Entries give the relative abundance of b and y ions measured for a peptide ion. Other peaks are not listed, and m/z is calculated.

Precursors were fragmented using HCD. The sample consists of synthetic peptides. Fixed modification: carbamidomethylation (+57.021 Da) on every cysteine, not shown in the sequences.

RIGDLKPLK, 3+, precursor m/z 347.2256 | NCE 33
1) 147.113 228 y1
2) 179.128 27 y3++
3) 260.197 164 y2
4) 270.192 31 b2
5) 299.718 19 y5++
6) 327.214 73 b3
7) 342.214 2 b6++
8) 357.250 318 y3
9) 390.740 49 b7++
10) 442.241 999 b4
11) 447.282 4 b8++
12) 485.345 53 y4
13) 555.325 75 b5
14) 598.429 2 y5
15) 683.420 61 b6

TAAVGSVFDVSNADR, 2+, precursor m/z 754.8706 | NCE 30
1) 173.092 352 b2
2) 175.119 260 y1
3) 244.129 999 b3
4) 290.146 68 y2
5) 343.198 236 b4
6) 400.219 93 b5
7) 475.226 104 y4
8) 562.258 222 y5
9) 661.326 218 y6
10) 776.353 267 y7
11) 923.422 837 y8
12) 1022.490 263 y9
13) 1109.522 319 y10
14) 1166.544 929 y11
15) 1265.612 190 y12
16) 1336.649 89 y13

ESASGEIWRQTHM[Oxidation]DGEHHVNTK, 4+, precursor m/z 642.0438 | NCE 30
1) 147.113 73 y1
2) 217.082 122 b2
3) 248.160 99 y2
4) 299.669 273 y5++
5) 362.203 150 y3
6) 368.198 197 y6++
7) 440.863 55 y11+++
8) 569.266 93 y14+++
9) 592.262 81 y10++
10) 598.331 171 y5
11) 631.292 300 y15+++
12) 660.791 136 y11++
13) 668.987 258 y16+++
14) 711.315 43 y12++
15) 712.001 174 y17+++
16) 731.008 815 y18+++
17) 760.019 999 y19+++
18) 783.698 624 y20+++
19) 807.021 65 b21+++
20) 812.708 214 y21+++
21) 921.454 56 y8
22) 1036.481 46 y9

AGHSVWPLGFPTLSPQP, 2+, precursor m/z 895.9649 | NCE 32
1) 116.071 140 y1
2) 129.066 11 b2
3) 244.129 49 y2
4) 266.125 137 b3
5) 341.182 999 y3
6) 353.157 152 b4
7) 428.214 221 y4
8) 452.225 458 b5
9) 453.235 52 b9++
10) 526.769 65 b10++
11) 541.298 26 y5
12) 638.305 890 b6
13) 642.346 28 y6
14) 735.357 124 b7
15) 739.398 223 y7
16) 848.441 248 b8
17) 905.463 293 b9
18) 1052.531 935 b10
19) 1153.625 72 y11
20) 1250.632 68 b12
21) 1363.716 130 b13
22) 1450.748 281 b14

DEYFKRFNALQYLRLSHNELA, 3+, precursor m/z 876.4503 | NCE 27
1) 203.139 235 y2
2) 245.077 291 b2
3) 332.182 44 y3
4) 408.140 159 b3
5) 446.225 80 y4
6) 526.796 44 y9++
7) 550.762 54 b8++
8) 583.283 220 y5
9) 586.280 70 b9++
10) 608.328 40 y10++
11) 642.822 228 b10++
12) 670.315 114 y6
13) 672.357 44 y11++
14) 706.852 282 b11++
15) 764.418 42 y13++
16) 783.400 90 y7
17) 788.383 129 b12++
18) 844.925 55 b13++
19) 922.976 195 b14++
20) 939.501 111 y8
21) 979.518 239 b15++
22) 1023.034 377 b16++
23) 1052.585 110 y9
24) 1091.563 999 b17++
25) 1110.605 117 y18++
26) 1213.106 219 b19++
27) 1215.648 133 y10
28) 1284.637 84 b10

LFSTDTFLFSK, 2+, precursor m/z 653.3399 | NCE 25
1) 147.113 84 y1
2) 234.145 74 y2
3) 261.160 415 b2
4) 348.192 80 b3
5) 381.213 82 y3
6) 494.297 50 y4
7) 596.798 55 y10++
8) 742.413 112 y6
9) 857.440 179 y7
10) 958.488 163 y8
11) 1045.520 999 y9
12) 1192.589 118 y10

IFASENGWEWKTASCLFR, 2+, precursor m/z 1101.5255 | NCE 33
1) 175.119 355 y1
2) 261.160 603 b2
3) 322.187 131 y2
4) 332.197 225 b3
5) 419.229 25 b4
6) 435.271 60 y3
7) 548.271 52 b5
8) 584.800 37 y9++
9) 595.302 139 y4
10) 662.314 37 b6
11) 682.334 311 y5
12) 719.336 67 b7
13) 753.371 410 y6
14) 770.872 100 y12++
15) 827.893 179 y13++
16) 854.419 999 y7
17) 892.415 72 y14++
18) 905.415 50 b8
19) 935.931 193 y15++
20) 971.449 230 y16++
21) 982.514 681 y8
22) 1034.458 81 b9
23) 1044.983 144 y17++
24) 1168.593 775 y9
25) 1220.537 27 b10
26) 1297.636 685 y10
27) 1483.715 177 y11
28) 1540.737 323 y12
29) 1654.779 237 y13
30) 1767.780 26 b15
31) 1783.822 60 y14
32) 1870.854 94 y15
33) 1941.891 87 y16

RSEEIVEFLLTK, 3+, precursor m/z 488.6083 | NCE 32
1) 147.113 137 y1
2) 244.140 56 b2
3) 248.160 191 y2
4) 251.616 22 b4++
5) 361.245 174 y3
6) 373.183 118 b3
7) 474.329 115 y4
8) 502.226 999 b4
9) 610.842 23 y10++
10) 615.310 822 b5
11) 621.397 316 y5
12) 714.378 214 b6
13) 750.440 479 y6
14) 843.421 100 b7
15) 849.508 146 y7
16) 990.489 45 b8

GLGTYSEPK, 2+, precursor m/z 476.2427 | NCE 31
1) 147.113 391 y1
2) 171.113 430 b2
3) 228.134 86 b3
4) 244.166 770 y2
5) 329.182 62 b4
6) 460.240 125 y4
7) 623.304 296 y5
8) 724.351 149 y6
9) 781.373 999 y7

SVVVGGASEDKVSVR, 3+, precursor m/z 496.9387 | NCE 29
1) 175.119 101 y1
2) 187.108 324 b2
3) 286.176 141 b3
4) 361.219 79 y3
5) 460.246 106 y8++
6) 495.764 30 y9++
7) 524.275 126 y10++
8) 552.786 999 y11++
9) 588.383 72 y5
10) 602.320 809 y12++
11) 651.854 497 y13++
12) 703.410 90 y6
13) 832.452 38 y7
14) 919.484 93 y8
15) 1047.543 24 y10
16) 1104.564 184 y11

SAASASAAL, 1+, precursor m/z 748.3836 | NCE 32
1) 132.102 38 y1
2) 159.076 661 b2
3) 203.139 293 y2
4) 230.114 999 b3
5) 274.176 74 y3
6) 317.146 778 b4
7) 361.208 101 y4
8) 388.183 904 b5
9) 432.245 54 y5
10) 475.215 346 b6
11) 519.277 27 y6
12) 546.252 383 b7
13) 617.289 205 b8

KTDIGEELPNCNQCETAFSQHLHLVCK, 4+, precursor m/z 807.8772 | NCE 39
1) 147.113 285 y1
2) 173.092 73 b3++
3) 230.150 76 b2
4) 258.145 56 b5++
5) 307.143 999 y2
6) 345.177 183 b3
7) 387.187 74 b7++
8) 406.212 325 y3
9) 453.753 49 y7++
10) 458.261 193 b4
11) 515.282 70 b5
12) 519.296 208 y4
13) 561.298 132 y9++
14) 634.832 59 y10++
15) 644.325 249 b6
16) 656.355 440 y5
17) 670.351 74 y11++
18) 720.874 96 y12++
19) 769.439 185 y6
20) 773.368 570 b7
21) 785.396 84 y13++
22) 886.452 479 b8
23) 906.498 216 y7
24) 1097.547 68 b10
25) 1121.588 165 y9
26) 1268.657 86 y10
27) 1339.694 56 y11